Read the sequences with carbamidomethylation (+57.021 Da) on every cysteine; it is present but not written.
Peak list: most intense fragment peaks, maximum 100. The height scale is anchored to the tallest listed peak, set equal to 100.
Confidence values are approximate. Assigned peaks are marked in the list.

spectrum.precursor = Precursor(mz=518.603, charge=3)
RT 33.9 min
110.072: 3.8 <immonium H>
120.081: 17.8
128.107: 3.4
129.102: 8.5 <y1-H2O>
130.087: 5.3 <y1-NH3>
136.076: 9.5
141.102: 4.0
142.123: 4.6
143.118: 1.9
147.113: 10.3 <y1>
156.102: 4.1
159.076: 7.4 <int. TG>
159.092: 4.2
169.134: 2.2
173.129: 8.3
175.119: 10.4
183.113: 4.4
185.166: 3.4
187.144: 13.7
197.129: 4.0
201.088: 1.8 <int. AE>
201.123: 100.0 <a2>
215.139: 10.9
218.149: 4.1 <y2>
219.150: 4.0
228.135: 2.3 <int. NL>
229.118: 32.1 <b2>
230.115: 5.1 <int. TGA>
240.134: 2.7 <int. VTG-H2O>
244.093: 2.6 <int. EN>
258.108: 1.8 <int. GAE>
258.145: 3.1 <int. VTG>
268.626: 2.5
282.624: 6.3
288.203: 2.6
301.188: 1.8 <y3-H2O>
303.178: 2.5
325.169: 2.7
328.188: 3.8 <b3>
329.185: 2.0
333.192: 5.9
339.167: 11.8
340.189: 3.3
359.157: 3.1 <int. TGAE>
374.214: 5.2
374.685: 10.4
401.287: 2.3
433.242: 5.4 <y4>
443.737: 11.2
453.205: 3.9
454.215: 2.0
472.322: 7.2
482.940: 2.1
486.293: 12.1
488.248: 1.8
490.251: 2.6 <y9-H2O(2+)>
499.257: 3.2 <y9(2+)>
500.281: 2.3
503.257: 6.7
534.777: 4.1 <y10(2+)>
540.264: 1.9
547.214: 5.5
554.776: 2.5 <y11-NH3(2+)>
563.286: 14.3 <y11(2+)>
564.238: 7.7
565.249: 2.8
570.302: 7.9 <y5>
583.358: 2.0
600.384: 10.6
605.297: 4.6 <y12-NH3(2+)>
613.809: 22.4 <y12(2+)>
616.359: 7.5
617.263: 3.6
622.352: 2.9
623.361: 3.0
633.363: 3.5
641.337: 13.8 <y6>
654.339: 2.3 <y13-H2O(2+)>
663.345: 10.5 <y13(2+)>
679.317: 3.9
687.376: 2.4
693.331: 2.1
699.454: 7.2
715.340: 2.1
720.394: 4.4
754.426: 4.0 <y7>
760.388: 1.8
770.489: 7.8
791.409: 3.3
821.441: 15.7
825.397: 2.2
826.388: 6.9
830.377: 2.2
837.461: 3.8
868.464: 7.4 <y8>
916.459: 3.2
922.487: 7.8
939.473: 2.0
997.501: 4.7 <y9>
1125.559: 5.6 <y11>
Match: DIVTGAENLAHNTAK
Est. probability: 99%
Mods: none; Elemental formula: C65H108N20O24; Calculated monoisotopic mass: 1552.7845 Da; Intensity explained: 48%; Bonds covered: 12 of 14; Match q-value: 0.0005; Source protein: Uncharacterized protein (PSYICH_LOCUS7382, A0A9P0GE83); Protein's organism: Psylliodes chrysocephalus; Neutral mass: 1552.787 Da; Residues the ladder does not order: D1-I2, N12-T13

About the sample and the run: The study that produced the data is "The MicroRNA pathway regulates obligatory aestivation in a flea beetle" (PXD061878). The sample was taken from Psylliodes chrysocephalus. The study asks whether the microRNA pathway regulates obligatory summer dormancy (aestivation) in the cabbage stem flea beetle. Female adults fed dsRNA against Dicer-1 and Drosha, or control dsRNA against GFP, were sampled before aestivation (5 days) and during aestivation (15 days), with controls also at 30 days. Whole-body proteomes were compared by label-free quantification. Experimental condition: material: whole body, adult females (pool of 4). The protease used was trypsin. MS instrument: Q Exactive | fragmentation: HCD.